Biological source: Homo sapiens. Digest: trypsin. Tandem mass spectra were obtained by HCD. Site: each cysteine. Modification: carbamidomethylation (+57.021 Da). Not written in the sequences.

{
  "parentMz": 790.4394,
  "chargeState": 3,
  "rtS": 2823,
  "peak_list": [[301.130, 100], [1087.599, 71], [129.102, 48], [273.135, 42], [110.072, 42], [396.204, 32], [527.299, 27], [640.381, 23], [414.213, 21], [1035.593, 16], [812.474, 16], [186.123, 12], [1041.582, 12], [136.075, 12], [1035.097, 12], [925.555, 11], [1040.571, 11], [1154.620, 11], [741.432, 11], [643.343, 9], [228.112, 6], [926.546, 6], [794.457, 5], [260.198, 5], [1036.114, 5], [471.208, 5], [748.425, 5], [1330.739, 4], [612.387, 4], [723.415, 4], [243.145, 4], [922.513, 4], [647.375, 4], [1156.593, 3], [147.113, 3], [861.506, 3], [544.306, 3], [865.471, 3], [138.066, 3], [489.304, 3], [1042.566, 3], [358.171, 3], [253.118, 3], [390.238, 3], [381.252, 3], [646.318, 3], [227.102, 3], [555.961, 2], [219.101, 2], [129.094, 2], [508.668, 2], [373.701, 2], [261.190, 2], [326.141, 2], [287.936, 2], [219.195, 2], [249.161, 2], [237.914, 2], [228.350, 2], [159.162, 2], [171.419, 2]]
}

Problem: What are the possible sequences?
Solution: HYLLITAIDGGKPELTGTTQLK
Assignment confidence: confident

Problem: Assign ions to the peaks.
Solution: immonium H at 110.072 | y1-H2O+ at 129.102 | immonium Y at 136.075 | y1+ at 147.113 | internal GK at 186.123 | internal PE at 227.102 | internal GGK at 243.145 | y2+ at 260.198 | a2+ at 273.135 | b2+ at 301.130 | internal DGGK at 358.171 | internal YLL at 390.238 | b3-H2O+ at 396.204 | b3+ at 414.213 | y4+ at 489.304 | b4+ at 527.299 | y10++ at 544.306 | a5+ at 612.387 | b5+ at 640.381 | y6+ at 647.375 | b6-H2O+ at 723.415 | b6+ at 741.432 | y7+ at 748.425 | b7-H2O+ at 794.457 | b7+ at 812.474 | y8+ at 861.506 | y17++ at 865.471 | b8+ at 925.555 | y20++ at 1035.097 | y20++ isotope at 1035.593 | b9+ at 1040.571 | b9+ isotope at 1041.582 | y10+ at 1087.599 | b11+ at 1154.620